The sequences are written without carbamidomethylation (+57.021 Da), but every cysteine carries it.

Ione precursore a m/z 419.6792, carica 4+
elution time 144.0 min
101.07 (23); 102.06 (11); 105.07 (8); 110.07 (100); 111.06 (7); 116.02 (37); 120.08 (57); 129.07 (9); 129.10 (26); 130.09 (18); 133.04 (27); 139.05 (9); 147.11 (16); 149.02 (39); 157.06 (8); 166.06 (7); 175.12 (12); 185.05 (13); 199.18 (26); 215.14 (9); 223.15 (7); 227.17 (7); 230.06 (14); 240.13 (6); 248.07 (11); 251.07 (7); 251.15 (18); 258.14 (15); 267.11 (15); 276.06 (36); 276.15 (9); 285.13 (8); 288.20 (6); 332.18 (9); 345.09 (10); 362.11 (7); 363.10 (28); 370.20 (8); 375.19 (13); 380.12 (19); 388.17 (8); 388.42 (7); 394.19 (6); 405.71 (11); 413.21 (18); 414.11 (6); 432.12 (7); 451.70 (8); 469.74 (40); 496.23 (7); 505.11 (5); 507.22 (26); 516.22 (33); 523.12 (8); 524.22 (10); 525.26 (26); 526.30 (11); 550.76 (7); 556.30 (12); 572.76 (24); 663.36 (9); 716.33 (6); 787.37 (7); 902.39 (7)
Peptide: CDSCSQGAFHLHEK, confident
PTMs: only the fixed ones; Mass error: -0.1 ppm; Intensity explained: 57%; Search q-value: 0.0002; Neutral mass: 1674.688 Da
Fragment ions: 147.11 y_1, 276.15 y_2, 413.21 y_3, 526.30 y_4, 663.36 y_5, 332.18 y_5++, 405.71 y_6++, 469.74 y_8++, 276.06 b_2, 363.10 b_3, 523.12 b_4, 129.10 y_1-H2O, 130.09 y_1-NH3, 258.14 y_2-H2O, 525.26 y_9-NH3++, 345.09 b_3-H2O, 505.11 b_4-H2O, 133.04 a_1, 248.07 a_2, 129.07 internal GA, 223.15 internal HL-CO, 251.15 internal HL, 267.11 internal HE, 285.13 internal FH, 101.07 imm. Q, 102.06 imm. E, 110.07 imm. H, 120.08 imm. F
Further peaks fit a co-eluting peptide: LLEDACHMLR (3+, m/z 419.87): 175.12 y_1, 227.17 b_2, 288.20 y_2, 556.30 y_4, 716.33 y_5, 787.37 y_6, 902.39 y_7

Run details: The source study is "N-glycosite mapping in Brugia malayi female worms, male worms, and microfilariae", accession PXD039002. The sample was taken from Brugia malayi. The sample: material: whole worms; time: adult male; treatment: PNGase F deglycosylation in 18O water; extract: total tryptic peptides (no enrichment). Enzyme used for proteolysis: trypsin. The instrument used was Q Exactive.